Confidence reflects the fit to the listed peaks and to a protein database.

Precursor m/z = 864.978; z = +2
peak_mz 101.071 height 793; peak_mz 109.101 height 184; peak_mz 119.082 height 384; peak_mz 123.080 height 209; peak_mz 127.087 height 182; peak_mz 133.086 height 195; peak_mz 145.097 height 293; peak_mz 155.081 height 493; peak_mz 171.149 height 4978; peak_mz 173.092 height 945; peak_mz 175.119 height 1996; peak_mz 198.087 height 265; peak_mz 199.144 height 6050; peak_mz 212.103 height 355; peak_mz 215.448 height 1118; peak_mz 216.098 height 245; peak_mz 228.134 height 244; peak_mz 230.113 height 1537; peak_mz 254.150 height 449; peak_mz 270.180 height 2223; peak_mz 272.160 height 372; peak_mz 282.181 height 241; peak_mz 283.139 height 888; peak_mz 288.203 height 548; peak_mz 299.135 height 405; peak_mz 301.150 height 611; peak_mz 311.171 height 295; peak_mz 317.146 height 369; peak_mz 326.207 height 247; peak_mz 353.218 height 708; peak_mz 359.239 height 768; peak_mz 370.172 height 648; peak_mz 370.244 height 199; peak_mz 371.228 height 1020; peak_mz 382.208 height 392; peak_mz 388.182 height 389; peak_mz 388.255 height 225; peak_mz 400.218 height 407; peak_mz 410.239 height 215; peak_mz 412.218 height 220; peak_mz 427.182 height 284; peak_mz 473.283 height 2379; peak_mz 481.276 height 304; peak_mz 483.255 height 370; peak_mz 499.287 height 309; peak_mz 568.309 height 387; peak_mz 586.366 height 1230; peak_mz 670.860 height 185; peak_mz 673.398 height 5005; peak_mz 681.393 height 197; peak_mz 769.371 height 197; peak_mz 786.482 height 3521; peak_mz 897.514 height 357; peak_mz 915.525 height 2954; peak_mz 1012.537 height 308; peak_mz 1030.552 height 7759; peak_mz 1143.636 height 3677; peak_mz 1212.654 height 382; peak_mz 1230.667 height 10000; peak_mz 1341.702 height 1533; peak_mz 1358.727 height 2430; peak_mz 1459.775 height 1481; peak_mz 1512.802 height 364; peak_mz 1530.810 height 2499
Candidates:
1. VVATQSLDELSINAIR [very strong]
PTMs: none
Calculated mass: 1727.9418 Da
Explained intensity: 93%
Cleavages seen: 14 of 15
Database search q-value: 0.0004
Protein: Transketolase (tktA, P73282)
Stretches of unproven order: none
Assigned peaks:
ion	m/z
imm(Q)	101.071
int AT-CO	145.097
int AT-H2O	155.081
a2	171.149
int AT	173.092
y1	175.119
int QS-H2O	198.087
b2	199.144
int TQ-H2O	212.103
int QS	216.098
int IN	228.134
int TQ	230.113
int VAT-H2O	254.150
b3	270.180
int VAT	272.160
int ATQ-H2O	283.139
y2	288.203
int TQS-H2O	299.135
int ATQ	301.150
int TQS	317.146
b4-H2O	353.218
y3	359.239
b4	371.228
int ATQS	388.182
int VATQ	400.218
y4	473.283
b5-H2O	481.276
b5	499.287
b6-H2O	568.309
y5	586.366
y12-H2O++	670.860
y6	673.398
b7-H2O	681.393
y7	786.482
y8-H2O	897.514
y8	915.525
y9-H2O	1012.537
y9	1030.552
y10	1143.636
y11-H2O	1212.654
y11	1230.667
y12-NH3	1341.702
y12	1358.727
y13	1459.775
y14-H2O	1512.802
y14	1530.810

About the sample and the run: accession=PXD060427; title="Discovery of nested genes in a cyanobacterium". Species: Synechocystis sp. PCC 6803. Sample conditions: strain: PCC 6803 wild type; material: cells; genotype: wild type carrying rhamnose-inducible FLAG-tagged protein plasmid; medium: CD medium, high-density cultivation; time: 24 h after rhamnose induction; extract: anti-FLAG co-immunoprecipitation eluate. For digestion, trypsin was used. The instrument in this experiment was Q Exactive HF. Note that fragments of known charge are reported as if singly charged.